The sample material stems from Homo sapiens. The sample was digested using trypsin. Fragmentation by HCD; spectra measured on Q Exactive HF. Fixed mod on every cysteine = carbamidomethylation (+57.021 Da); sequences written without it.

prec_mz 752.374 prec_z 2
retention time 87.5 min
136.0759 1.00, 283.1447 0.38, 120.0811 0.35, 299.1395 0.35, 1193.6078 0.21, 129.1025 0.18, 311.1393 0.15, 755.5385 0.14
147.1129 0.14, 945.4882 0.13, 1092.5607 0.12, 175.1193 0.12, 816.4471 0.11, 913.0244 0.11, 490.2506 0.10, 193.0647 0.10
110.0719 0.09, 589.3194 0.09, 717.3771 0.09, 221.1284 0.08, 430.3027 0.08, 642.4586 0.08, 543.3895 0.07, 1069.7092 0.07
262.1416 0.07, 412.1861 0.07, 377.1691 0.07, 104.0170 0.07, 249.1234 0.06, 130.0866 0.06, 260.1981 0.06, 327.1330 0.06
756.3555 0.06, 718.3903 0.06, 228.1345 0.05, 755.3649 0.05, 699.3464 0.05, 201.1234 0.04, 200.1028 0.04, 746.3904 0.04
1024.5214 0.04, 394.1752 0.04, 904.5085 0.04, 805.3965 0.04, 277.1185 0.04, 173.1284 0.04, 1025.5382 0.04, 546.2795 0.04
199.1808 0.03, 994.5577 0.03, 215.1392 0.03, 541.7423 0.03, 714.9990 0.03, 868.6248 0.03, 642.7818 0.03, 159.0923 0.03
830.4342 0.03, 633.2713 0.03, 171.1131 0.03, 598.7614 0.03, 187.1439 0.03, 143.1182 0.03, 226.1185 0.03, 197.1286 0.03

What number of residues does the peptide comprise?
Residues: 12.

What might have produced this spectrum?
YFTFEVQVLDDK
Confidence: almost certain

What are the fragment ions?
136.0759 -> imm. Y | 283.1447 -> a2 | 120.0811 -> imm. F | 1193.6078 -> y10 | 129.1025 -> y1-H2O | 311.1393 -> b2 | 147.1129 -> y1 | 945.4882 -> y8 | 1092.5607 -> y9 | 816.4471 -> y7 | 490.2506 -> y4 | 589.3194 -> y5 | 717.3771 -> y6 | 221.1284 -> int. FT-CO | 262.1416 -> y2 | 412.1861 -> b3 | 377.1691 -> y3 | 249.1234 -> int. FT | 130.0866 -> y1-NH3 | 228.1345 -> int. VQ | 394.1752 -> b3-H2O | 277.1185 -> int. FE

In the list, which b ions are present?
b2 and b3.

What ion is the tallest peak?
At m/z 136.0759 the ion is imm. Y, which denotes the immonium ion of tyrosine.